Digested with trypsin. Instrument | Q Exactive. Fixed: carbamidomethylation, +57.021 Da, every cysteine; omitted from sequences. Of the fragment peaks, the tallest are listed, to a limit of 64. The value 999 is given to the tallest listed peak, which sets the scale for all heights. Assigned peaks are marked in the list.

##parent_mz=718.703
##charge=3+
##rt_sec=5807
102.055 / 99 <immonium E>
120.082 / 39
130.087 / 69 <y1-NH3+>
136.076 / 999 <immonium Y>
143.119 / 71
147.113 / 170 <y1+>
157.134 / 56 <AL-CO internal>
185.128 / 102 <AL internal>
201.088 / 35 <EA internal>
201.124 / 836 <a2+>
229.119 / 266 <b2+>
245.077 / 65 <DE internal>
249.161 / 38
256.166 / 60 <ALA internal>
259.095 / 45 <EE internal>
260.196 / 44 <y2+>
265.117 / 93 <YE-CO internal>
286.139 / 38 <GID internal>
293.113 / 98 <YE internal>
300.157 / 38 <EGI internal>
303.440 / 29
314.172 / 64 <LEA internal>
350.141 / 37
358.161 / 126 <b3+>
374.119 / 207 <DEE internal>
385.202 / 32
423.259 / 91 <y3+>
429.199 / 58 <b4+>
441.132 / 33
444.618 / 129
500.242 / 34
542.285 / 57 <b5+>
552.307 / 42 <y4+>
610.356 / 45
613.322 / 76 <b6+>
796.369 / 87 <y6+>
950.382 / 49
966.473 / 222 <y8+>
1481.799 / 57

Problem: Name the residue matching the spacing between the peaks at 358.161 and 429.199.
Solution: A difference of 71.038 is observed; it matches alanine (A), residue mass 71.037.

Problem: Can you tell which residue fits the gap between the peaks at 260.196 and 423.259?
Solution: Gap 163.063: tyrosine (Y), residue mass 163.063.

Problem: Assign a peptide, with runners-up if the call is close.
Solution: DLEALAIGLYEGIDEEYLK
Posterior probability: 95%